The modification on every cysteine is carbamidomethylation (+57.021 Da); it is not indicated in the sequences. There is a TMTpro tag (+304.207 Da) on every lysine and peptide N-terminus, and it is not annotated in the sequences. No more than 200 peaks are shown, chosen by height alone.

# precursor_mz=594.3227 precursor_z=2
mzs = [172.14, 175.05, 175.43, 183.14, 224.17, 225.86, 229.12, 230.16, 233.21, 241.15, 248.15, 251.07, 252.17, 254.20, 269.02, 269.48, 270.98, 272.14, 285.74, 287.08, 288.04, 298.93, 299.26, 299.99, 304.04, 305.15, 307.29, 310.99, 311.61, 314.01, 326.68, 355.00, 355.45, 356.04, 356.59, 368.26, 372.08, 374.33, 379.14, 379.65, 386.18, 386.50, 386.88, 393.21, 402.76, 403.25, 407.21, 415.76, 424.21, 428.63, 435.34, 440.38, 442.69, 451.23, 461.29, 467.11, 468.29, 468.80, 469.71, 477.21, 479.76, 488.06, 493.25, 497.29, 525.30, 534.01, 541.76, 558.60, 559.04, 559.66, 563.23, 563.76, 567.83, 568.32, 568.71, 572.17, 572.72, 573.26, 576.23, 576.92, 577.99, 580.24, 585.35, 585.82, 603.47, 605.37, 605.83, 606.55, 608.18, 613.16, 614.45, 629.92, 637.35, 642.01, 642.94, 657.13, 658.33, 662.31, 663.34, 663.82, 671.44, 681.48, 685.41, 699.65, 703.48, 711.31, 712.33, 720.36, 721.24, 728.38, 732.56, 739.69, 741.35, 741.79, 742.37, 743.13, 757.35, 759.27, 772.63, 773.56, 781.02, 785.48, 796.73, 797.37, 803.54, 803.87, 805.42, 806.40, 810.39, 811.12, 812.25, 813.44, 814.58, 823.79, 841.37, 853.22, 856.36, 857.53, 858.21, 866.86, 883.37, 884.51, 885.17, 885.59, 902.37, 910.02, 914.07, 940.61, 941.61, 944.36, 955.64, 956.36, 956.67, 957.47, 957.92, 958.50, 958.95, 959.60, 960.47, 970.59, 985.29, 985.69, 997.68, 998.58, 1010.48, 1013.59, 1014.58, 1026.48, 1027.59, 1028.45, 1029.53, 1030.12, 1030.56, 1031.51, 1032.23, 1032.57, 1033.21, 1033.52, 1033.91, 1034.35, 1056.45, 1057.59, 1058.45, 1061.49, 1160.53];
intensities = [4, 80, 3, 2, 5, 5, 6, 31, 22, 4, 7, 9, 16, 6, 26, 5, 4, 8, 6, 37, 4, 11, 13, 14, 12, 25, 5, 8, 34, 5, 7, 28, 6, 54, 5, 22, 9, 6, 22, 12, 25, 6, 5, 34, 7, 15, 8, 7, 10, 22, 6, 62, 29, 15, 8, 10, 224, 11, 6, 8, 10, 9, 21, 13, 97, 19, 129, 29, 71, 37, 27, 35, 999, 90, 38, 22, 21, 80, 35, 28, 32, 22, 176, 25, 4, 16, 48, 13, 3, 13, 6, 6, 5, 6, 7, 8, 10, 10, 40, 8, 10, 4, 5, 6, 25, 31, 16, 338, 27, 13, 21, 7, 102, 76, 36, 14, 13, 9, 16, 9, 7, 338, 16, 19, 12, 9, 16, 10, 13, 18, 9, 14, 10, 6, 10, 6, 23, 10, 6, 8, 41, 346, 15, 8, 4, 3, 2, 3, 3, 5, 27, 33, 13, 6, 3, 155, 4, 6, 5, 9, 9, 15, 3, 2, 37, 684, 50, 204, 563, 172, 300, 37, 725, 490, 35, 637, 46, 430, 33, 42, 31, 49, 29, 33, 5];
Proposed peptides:
#1 YGPYVER	98%
Chemical formula: C49[13C]7H83N11[15N]2O15 | Theoretical neutral mass: 1186.6307 Da | Precursor error: +0.1 ppm | Explained intensity: 25% | Backbone bonds with an ion: 5 of 6 | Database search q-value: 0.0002 | Protein: DNA topoisomerase 1 (topA, A0ABY3WE57) | Position in protein: 650-656 | Protein's organism: Streptomyces formicae | Measured neutral mass: 1186.631 Da | Residues the ladder does not order: P3-Y4
Peak annotations: b6 = 1013.59, b5 = 884.51, y6 = 720.36, b4 = 785.48, b1 = 468.29, precursor-H2O(2+) = 585.35, b2 = 525.30, y1 = 175.05, a1 = 440.38, b6 iso1 = 1014.58, y5 = 663.34, y6 iso1 = 721.24, y3-NH3 = 386.18

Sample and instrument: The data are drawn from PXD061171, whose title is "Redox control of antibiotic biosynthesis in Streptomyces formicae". Species: Streptomyces formicae. Sample details: material: whole-cell biomass; medium: SFM agar; time: 5 days growth. The proteins had been digested by trypsin. The mass spectrometer used was Orbitrap Eclipse, with CID as the fragmentation method. Fragment m/z values are accurate only to about 0.5.